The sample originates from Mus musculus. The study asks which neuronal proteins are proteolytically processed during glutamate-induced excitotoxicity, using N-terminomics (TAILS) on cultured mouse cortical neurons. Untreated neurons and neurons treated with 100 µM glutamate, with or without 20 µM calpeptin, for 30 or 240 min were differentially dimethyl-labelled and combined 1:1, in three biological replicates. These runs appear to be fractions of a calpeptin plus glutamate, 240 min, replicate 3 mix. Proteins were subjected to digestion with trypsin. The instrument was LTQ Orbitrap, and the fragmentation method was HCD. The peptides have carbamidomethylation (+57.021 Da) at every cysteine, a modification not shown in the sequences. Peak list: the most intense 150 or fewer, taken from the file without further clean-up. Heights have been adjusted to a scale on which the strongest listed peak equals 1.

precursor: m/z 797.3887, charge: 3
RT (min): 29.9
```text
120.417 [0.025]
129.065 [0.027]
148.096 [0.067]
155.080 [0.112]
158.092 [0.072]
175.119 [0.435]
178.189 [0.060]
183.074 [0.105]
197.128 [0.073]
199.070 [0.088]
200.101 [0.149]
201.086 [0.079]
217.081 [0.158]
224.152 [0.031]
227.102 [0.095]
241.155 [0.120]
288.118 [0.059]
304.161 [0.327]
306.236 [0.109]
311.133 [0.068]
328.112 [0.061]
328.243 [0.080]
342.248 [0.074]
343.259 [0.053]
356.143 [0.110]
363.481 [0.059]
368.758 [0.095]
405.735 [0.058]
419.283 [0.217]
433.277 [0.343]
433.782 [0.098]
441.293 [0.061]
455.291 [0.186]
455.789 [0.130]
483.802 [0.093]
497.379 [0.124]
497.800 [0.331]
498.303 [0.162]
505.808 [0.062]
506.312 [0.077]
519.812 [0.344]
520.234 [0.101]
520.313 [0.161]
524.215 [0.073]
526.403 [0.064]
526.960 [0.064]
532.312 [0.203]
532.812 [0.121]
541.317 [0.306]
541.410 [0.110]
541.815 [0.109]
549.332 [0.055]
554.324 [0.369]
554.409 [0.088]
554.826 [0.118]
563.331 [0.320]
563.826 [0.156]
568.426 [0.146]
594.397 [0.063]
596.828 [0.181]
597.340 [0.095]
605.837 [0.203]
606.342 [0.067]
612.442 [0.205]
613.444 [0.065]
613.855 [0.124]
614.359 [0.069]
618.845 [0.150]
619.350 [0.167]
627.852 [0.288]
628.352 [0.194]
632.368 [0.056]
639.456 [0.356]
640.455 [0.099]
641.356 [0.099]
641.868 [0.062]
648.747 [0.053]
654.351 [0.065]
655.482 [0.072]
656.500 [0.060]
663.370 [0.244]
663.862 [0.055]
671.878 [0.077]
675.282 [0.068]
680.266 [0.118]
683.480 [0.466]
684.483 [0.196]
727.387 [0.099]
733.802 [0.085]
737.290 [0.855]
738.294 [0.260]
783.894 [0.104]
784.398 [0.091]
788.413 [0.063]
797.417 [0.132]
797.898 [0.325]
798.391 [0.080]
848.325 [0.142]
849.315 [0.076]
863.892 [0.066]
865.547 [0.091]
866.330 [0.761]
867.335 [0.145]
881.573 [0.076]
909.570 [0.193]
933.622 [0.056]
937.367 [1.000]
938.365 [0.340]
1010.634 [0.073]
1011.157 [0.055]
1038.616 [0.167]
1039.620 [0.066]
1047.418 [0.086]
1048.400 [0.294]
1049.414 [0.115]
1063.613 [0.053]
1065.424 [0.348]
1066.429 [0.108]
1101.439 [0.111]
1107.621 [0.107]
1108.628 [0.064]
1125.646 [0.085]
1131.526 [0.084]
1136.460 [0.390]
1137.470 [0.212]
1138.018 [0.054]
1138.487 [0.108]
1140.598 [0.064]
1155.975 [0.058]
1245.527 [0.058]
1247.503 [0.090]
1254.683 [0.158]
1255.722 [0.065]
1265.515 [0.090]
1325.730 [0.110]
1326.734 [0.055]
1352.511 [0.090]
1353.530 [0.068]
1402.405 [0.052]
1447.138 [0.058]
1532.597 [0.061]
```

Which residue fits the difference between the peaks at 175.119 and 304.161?
For a gap of 129.042, the match is glutamate (E), with residue mass 129.043.

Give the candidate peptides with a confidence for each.
1. [+28.0313]-TK[+28.0313]VK[+28.0313]AAPEESEAQAEGCSEER	90%

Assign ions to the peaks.
| m/z | ion |
|---|---|
| 175.119 | y1 |
| 304.161 | y2 |
| 520.234 | y4 |
| 680.266 | y5 |
| 737.290 | y6 |
| 866.330 | y7 |
| 937.367 | y8 |
| 1065.424 | y9 |
| 1136.460 | y10 |
| 1265.515 | y11 |
| 541.410 | b4 |
| 612.442 | b5 |
| 683.480 | b6 |
| 342.248 | b6++ |
| 909.570 | b8 |
| 455.291 | b8++ |
| 1038.616 | b9 |
| 519.812 | b9++ |
| 1125.646 | b10 |
| 563.331 | b10++ |
| 1254.683 | b11 |
| 627.852 | b11++ |
| 1325.730 | b12 |
| 663.370 | b12++ |
| 158.092 | y1-NH3 |
| 848.325 | y7-H2O |
| 1047.418 | y9-H2O |
| 1048.400 | y9-NH3 |
| 524.215 | y9-H2O++ |
| 1247.503 | y11-H2O |
| 554.324 | b10-H2O++ |
| 618.845 | b11-H2O++ |
| 655.482 | a6 |
| 183.074 | EA-H2O internal |
| 199.070 | ES-H2O internal |
| 200.101 | AQ internal |
| 201.086 | EA internal |
| 217.081 | ES internal |
| 227.102 | PE internal |
| 288.118 | SEA internal |
| 356.143 | PEE internal |
| 455.789 | b8++ 13C |
| 520.313 | b9++ 13C |
| 554.826 | b10-H2O++ 13C |
| 613.444 | b5 13C |
| 619.350 | b11-H2O++ 13C |
| 628.352 | b11++ 13C |
| 684.483 | b6 13C |
| 738.294 | y6 13C |
| 867.335 | y7 13C |
| 938.365 | y8 13C |
| 1039.620 | b9 13C |
| 1066.429 | y9 13C |
| 1137.470 | y10 13C |
| 1326.734 | b12 13C |

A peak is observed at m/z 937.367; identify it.
For m/z 937.367, the assignment is y8: the last 8 residues (AEGCSEER), charge 1+.

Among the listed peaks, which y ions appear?
y1, y2, y4, y5, y6, y7, y8, y9, y10 and y11.

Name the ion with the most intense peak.
m/z 937.367, ion y8, the last 8 residues (AEGCSEER), charge 1+.

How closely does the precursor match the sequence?
The mass error is +0.5 ppm, as the calculated m/z is 797.3883.